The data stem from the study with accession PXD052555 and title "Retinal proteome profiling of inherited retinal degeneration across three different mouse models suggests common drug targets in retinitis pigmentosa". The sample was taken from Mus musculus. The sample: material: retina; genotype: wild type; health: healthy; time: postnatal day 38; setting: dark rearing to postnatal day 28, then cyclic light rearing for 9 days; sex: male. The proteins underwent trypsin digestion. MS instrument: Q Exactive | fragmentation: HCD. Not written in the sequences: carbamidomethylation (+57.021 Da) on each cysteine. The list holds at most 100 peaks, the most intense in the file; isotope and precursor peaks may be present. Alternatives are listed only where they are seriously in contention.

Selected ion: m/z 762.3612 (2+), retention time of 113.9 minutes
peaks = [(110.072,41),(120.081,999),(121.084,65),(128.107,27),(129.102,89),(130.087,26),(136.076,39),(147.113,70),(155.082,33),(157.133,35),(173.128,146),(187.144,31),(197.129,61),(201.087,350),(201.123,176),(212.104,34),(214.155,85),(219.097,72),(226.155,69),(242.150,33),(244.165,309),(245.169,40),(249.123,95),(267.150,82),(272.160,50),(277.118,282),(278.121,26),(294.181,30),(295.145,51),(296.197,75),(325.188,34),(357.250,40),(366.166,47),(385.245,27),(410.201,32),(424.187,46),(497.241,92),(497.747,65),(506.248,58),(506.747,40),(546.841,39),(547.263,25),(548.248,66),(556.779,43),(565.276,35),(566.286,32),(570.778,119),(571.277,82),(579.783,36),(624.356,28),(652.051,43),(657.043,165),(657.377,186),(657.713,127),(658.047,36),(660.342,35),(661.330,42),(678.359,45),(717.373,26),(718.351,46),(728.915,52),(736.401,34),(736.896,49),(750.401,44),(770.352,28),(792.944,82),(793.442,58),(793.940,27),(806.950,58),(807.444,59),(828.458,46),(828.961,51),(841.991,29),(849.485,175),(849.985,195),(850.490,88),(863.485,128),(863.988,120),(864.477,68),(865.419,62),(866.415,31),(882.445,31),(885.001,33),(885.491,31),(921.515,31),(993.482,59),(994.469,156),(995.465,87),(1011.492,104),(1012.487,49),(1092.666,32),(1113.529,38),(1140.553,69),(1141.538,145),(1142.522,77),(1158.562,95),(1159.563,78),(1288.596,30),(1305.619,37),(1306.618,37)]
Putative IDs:
1. QLADHLGFEFFEA 0.99
Modifications: none | Calculated mass: 1522.7092 Da | Precursor mass error: -0.9 ppm | Share of listed intensity explained: 52% | Bond coverage: 7 of 12 | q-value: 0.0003 | Protein: Ras-related protein Rab-3A (Rab3a, P63011) | Location: 152-164 | Residues the ladder does not order: Q1-L2, A3-H5, G7-F8, E12-A13
Fragment matches: 110.072 is immonium H; 120.081 is immonium F; 121.084 is immonium F M+1; 201.087 is y2-H2O; 214.155 is a2; 219.097 is y2; 242.150 is b2; 249.123 is internal FE-CO; 267.150 is internal FF-CO; 277.118 is internal FE; 278.121 is internal FE M+1; 295.145 is internal FF; 366.166 is y3; 410.201 is b4-H2O; 424.187 is internal FEF; 497.241 is b9-H2O 2+; 497.747 is b9-H2O 2+ M+1; 506.248 is b9 2+; 506.747 is b9 2+ M+1; 547.263 is b5-H2O; 548.248 is b5-NH3; 565.276 is b5; 570.778 is b10-H2O 2+; 571.277 is b10-H2O 2+ M+1; 579.783 is b10 2+; 660.342 is b6-H2O; 661.330 is b6-NH3; 678.359 is b6; 717.373 is b7-H2O; 718.351 is b7-NH3; 865.419 is b8-NH3; 866.415 is b8-NH3 M+1; 882.445 is b8; 993.482 is b9-H2O; 994.469 is b9-NH3; 995.465 is b9-NH3 M+1; 1011.492 is b9; 1140.553 is b10-H2O; 1141.538 is b10-NH3; 1158.562 is b10; 1159.563 is b10 M+1; 1288.596 is b11-NH3; 1305.619 is b11; 1306.618 is b11 M+1